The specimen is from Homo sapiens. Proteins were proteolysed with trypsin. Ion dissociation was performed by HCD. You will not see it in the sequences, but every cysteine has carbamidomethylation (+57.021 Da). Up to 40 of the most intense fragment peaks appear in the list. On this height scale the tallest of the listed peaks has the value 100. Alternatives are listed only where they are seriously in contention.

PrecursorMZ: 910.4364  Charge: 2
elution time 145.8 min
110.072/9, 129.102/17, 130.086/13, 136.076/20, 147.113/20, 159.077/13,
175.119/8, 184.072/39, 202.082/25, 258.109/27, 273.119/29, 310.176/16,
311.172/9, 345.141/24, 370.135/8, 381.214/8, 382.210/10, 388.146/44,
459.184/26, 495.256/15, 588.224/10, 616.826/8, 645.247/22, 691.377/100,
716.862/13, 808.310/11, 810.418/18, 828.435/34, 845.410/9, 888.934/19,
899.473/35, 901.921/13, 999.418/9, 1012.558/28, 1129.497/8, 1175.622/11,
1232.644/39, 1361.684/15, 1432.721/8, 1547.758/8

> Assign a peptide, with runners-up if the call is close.
#1 [Carbamyl]-SAADAEGYLAHPVNAYK - 99%

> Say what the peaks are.
691.377 y6 | 388.146 b4 | 1232.644 y11 | 184.072 b2-H2O | 899.473 y8 | 828.435 y7 | 273.119 b3 | 1012.558 y9 | 258.109 AAD internal | 459.184 b5 | 202.082 b2 | 645.247 b7 | 147.113 y1 | 136.076 imm(Y) | 129.102 y1-H2O | 310.176 y2 | 1361.684 y12 | 495.256 y4 | 716.862 y13++ | 130.086 y1-NH3 | 901.921 parent-NH3++ | 1175.622 y10 | 808.310 b8 | 382.210 PVNA internal | 588.224 b6 | 110.072 imm(H) | 845.410 y16++ | 311.172 PVN internal | 1547.758 y14 | 381.214 y3 | 1432.721 y13 | 616.826 y11++ | 1129.497 b11 | 370.135 b4-H2O

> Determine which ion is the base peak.
Peak m/z 691.377 -> y6: the last 6 residues (PVNAYK), charge 1+.

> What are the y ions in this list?
y1, y2, y3, y4, y6, y7, y8, y9, y10, y11, y12, y13, y14 and y16.